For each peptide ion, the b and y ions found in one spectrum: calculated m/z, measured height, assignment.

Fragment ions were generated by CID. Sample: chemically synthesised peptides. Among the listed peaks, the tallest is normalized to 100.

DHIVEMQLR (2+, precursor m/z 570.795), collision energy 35
175.119 2 y1
253.093 56 b2
288.203 3 y2
366.177 54 b3
416.262 5 y3
465.246 23 b4
513.282 25 y8(2+)
547.302 17 y4
594.288 8 b5
676.345 38 y5
725.329 3 b6
775.413 100 y6
853.387 3 b7
888.497 59 y7
966.471 4 b8

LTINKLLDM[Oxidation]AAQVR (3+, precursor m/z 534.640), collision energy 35
215.139 8 b2
274.187 1 y2
346.181 2 y6(2+)
402.246 4 y3
403.695 6 y7(2+)
442.266 1 b4
456.282 2 b8(2+)
460.237 3 y8(2+)
473.283 8 y4
516.779 4 y9(2+)
544.320 6 y5
565.318 4 b10(2+)
580.826 9 y10(2+)
600.836 2 b11(2+)
637.848 25 y11(2+)
683.445 2 b6
691.356 8 y6
694.390 100 y12(2+)
714.400 1 b13(2+)
744.914 18 y13(2+)
796.529 4 b7
806.383 2 y7
911.556 1 b8

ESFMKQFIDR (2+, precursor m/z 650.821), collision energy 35
217.082 2 b2
290.146 9 y2
364.150 20 b3
376.176 1 b6(2+)
403.230 23 y3
469.250 15 y7(2+)
495.191 6 b4
506.252 1 b8(2+)
542.784 73 y8(2+)
550.298 65 y4
563.766 1 b9(2+)
586.300 55 y9(2+)
623.286 39 b5
678.357 100 y5
751.344 10 b6
806.452 74 y6
898.413 5 b7
937.492 33 y7
1011.497 6 b8
1084.561 8 y8
1126.524 24 b9

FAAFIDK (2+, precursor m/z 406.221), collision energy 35
147.113 1 y1
219.113 44 b2
262.140 2 y2
290.150 7 b3
375.224 6 y3
437.218 2 b4
522.292 16 y4
550.302 1 b5
593.329 100 y5
664.366 16 y6
665.329 9 b6

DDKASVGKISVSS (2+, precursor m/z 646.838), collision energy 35
193.082 3 y2
231.061 2 b2
292.150 3 y3
337.161 3 b7(2+)
339.195 3 y7(2+)
359.156 8 b3
379.182 3 y4
401.209 5 b8(2+)
430.193 27 b4
432.245 10 y9(2+)
457.751 5 b9(2+)
467.764 8 y10(2+)
492.266 8 y5
501.267 17 b10(2+)
517.225 22 b5
531.811 54 y11(2+)
550.801 24 b11(2+)
589.325 100 y12(2+)
594.317 92 b12(2+)
616.294 51 b6
620.361 37 y6
673.315 7 b7
677.383 39 y7
776.451 19 y8
801.410 12 b8
863.483 46 y9
914.494 15 b9
934.520 29 y10
1001.526 10 b10
1100.595 12 b11
1187.627 2 b12

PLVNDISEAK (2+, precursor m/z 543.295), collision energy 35
211.144 27 b2
218.150 14 y2
310.213 10 b3
331.671 2 y6(2+)
347.193 2 y3
424.255 5 b4
434.225 13 y4
438.227 1 y8(2+)
494.769 5 y9(2+)
547.309 4 y5
652.366 3 b6
662.336 12 y6
739.398 2 b7
776.378 51 y7
868.441 12 b8
875.447 100 y8
939.478 3 b9
988.531 15 y9

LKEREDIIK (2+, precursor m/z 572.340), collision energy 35
242.186 6 b2
260.197 13 y2
371.229 6 b3
373.281 35 y3
386.203 5 b6(2+)
442.745 29 b7(2+)
451.751 2 y7(2+)
488.308 8 y4
499.287 38 b8(2+)
515.798 8 y8(2+)
527.330 4 b4
617.350 2 y5
656.373 9 b5
771.400 79 b6
773.452 14 y6
884.484 55 b7
902.494 12 y7
997.568 100 b8

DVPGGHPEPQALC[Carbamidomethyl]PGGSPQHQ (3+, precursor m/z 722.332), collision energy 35
395.180 4 b8(2+)
404.191 23 y8(2+)
443.706 2 b9(2+)
484.206 16 y9(2+)
509.247 7 y4
540.748 3 y10(2+)
543.254 6 b11(2+)
576.267 6 y11(2+)
596.279 3 y5
599.796 29 b12(2+)
640.296 4 y12(2+)
653.300 3 y6
660.310 4 b7
679.812 100 b13(2+)
688.822 5 y13(2+)
710.322 18 y7
756.849 7 b15(2+)
785.359 6 b16(2+)
789.353 5 b8
801.870 3 y15(2+)
807.374 67 y8
828.875 11 b17(2+)
870.400 3 y16(2+)
877.402 3 b18(2+)
886.405 2 b9
898.910 2 y17(2+)
927.421 3 y18(2+)
941.431 2 b19(2+)
967.405 15 y9
975.947 18 y19(2+)
1009.961 10 b20(2+)
1014.464 1 b10
1085.501 2 b11
1198.585 7 b12
1358.616 8 b13

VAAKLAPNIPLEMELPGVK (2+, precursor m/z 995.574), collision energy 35
370.245 7 b4
400.255 13 y4
483.329 14 b5
508.278 1 y9(2+)
513.340 6 y5
554.366 42 b6
613.347 1 y11(2+)
642.382 2 y6
651.419 2 b7
718.895 4 y13(2+)
739.408 4 b14(2+)
754.413 1 y14(2+)
765.462 4 b8
773.423 6 y7
795.950 2 b15(2+)
872.987 2 b17(2+)
875.003 16 y16(2+)
878.546 20 b9
902.465 3 y8
910.521 14 y17(2+)
922.521 7 b18(2+)
946.040 2 y18(2+)
975.599 1 b10
1088.683 1 b11
1112.602 36 y10
1217.725 3 b12
1225.686 4 y11
1339.729 2 y12
1348.766 6 b13
1436.782 100 y13
1477.808 4 b14
1507.819 30 y14
1590.892 12 b15
1620.903 9 y15
1844.035 2 b18

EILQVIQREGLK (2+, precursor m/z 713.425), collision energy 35
243.134 11 b2
260.197 4 y2
317.218 25 y3
356.218 7 b3
422.256 1 y7(2+)
446.261 10 y4
471.790 5 y8(2+)
484.277 9 b4
490.798 1 b8(2+)
535.819 27 y9(2+)
555.319 7 b9(2+)
583.345 26 b5
583.830 27 b10(2+)
592.362 100 y10(2+)
602.362 44 y5
640.372 2 b11(2+)
648.904 28 y11(2+)
696.429 18 b6
730.421 32 y6
824.488 2 b7
843.505 93 y7
942.573 67 y8
980.589 15 b8
1070.632 28 y9
1109.631 46 b9
1166.653 20 b10
1183.716 11 y10
1279.737 46 b11

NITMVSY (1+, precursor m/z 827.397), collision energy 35
269.113 2 y2
329.182 5 b3
368.182 2 y3
460.222 18 b4
499.222 7 y4
559.291 100 b5
600.270 15 y5
646.323 56 b6

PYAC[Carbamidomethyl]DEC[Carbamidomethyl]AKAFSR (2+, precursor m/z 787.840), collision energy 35
261.123 9 b2
262.151 9 y2
332.160 11 b3
409.219 20 y3
480.257 42 y4
484.735 3 y8(2+)
492.191 6 b4
542.248 2 y9(2+)
607.218 28 b5
608.352 27 y5
622.263 11 y10(2+)
657.782 100 y11(2+)
679.389 19 y6
736.261 6 b6
739.314 50 y12(2+)
839.419 30 y7
896.291 4 b7
967.328 7 b8
968.462 52 y8
1083.489 34 y9
1095.423 16 b9
1166.460 10 b10
1243.519 29 y10
1313.529 11 b11
1314.557 38 y11
1400.561 4 b12
1477.620 3 y12

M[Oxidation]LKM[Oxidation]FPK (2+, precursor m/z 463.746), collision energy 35
147.113 6 y1
244.166 50 y2
261.127 22 b2
269.638 3 y4(2+)
333.686 18 y5(2+)
342.166 3 b5(2+)
389.222 12 b3
390.228 35 y6(2+)
391.234 42 y3
536.257 12 b4
538.269 78 y4
666.364 100 y5
683.326 72 b5
779.448 18 y6
780.378 15 b6

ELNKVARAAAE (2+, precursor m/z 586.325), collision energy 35
219.098 8 y2
243.134 12 b2
259.140 1 y5(2+)
290.135 1 y3
357.177 8 b3
361.172 4 y4
406.243 4 b7(2+)
408.240 8 y8(2+)
441.761 7 b8(2+)
465.262 48 y9(2+)
477.280 20 b9(2+)
485.272 8 b4
512.799 39 b10(2+)
517.273 22 y5
521.804 29 y10(2+)
588.310 3 y6
655.377 6 b6
687.378 100 y7
811.478 7 b7
815.473 22 y8
882.516 5 b8
929.516 14 y9
953.553 8 b9
1024.590 7 b10